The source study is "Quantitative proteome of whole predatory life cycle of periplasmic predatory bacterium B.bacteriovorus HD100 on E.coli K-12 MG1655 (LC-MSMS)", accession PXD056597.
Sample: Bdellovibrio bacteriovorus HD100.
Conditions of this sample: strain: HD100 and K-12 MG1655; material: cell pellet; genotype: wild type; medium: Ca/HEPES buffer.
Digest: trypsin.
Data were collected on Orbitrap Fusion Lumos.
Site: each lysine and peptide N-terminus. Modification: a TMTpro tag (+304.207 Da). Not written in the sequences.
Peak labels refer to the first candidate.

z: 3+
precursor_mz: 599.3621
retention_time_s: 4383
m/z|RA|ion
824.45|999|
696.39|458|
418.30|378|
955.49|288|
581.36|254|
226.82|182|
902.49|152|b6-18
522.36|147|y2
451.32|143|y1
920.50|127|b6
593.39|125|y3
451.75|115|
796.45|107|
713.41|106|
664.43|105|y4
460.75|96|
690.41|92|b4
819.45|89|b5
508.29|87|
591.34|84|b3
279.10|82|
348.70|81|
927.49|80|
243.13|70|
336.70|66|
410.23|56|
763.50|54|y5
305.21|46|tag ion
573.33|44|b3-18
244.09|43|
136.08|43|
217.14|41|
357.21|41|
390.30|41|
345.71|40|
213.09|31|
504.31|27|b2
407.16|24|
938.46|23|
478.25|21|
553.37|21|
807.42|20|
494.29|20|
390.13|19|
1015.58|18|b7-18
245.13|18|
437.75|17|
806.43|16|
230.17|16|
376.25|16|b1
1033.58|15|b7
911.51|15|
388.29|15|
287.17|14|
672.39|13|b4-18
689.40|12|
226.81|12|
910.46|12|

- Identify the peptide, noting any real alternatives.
  AQSVETIVAAAK
Certainty: confident
Runners-up: none close

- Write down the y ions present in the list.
  y1, y2, y3, y4 and y5.

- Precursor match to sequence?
  The calculated value is m/z 599.3640, and the resulting error is -3.1 ppm.

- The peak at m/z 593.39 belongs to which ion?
  The ion y3 accounts for m/z 593.39: the last 3 residues (AAK), charge 1+.

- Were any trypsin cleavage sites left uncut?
  It has none.